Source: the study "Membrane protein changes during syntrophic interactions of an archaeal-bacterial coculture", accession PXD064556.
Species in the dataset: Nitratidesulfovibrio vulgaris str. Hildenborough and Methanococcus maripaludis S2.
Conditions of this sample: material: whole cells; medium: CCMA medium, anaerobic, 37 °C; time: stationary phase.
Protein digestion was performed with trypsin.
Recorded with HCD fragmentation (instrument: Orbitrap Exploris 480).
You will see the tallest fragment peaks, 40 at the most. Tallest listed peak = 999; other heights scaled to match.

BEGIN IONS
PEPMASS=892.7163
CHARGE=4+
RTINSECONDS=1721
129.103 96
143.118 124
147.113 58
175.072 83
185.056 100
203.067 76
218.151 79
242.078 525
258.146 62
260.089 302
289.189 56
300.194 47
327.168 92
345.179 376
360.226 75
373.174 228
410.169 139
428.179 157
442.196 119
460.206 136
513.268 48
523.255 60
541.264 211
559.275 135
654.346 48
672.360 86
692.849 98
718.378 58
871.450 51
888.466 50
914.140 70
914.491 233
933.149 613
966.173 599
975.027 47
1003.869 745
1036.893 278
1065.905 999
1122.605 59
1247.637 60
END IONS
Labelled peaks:
  147.113 y1 +K
  218.151 y2 +A
  289.189 y3 +A
  360.226 y4 +A
  718.378 y8
  914.491 y10 +PV
  1247.637 y13 +GFE
  692.849 y14^2+ +H
  871.450 y26^3+
  914.140 y27^3+ +Q
  933.149 y28^3+ +G
  966.173 y29^3+ +V
  1003.869 y30^3+ +I
  1036.893 y31^3+ +V
  1065.905 y32^3+ +S
  1122.605 y34^3+ +GI
  203.067 b2 +DS
  260.089 b3 +G
  373.174 b4 +I
  460.206 b5 +S
  559.275 b6 +V
  672.360 b7 +I
  129.103 y1-18
  513.268 y11-18^2+
  185.056 b2-18
  242.078 b3-18
  442.196 b5-18
  541.264 b6-18
  654.346 b7-18
  175.072 a2
  345.179 a4
  888.466 prec-17^4+
  258.146 internal KE
  300.194 internal ISV
Rank 1: DSGISVIVGQRPGGANYALAKEHGFEPVSAAEAAAK
Confidence in the match: probable, 90%
Formula: C156H247N45O51
Calculated monoisotopic mass: 3566.8118 Da
Explained intensity: 92%
Cleavages seen: 17 of 35
Source protein: Ketol-acid reductoisomerase (NADP(+)) (ilvC, Q72CA6)
Species: Nitratidesulfovibrio vulgaris
Neutral mass: 3566.836 Da
Order not fixed by the main ion series: D1-S2, R11-E22, G24-E26, P27-V28, S29-E32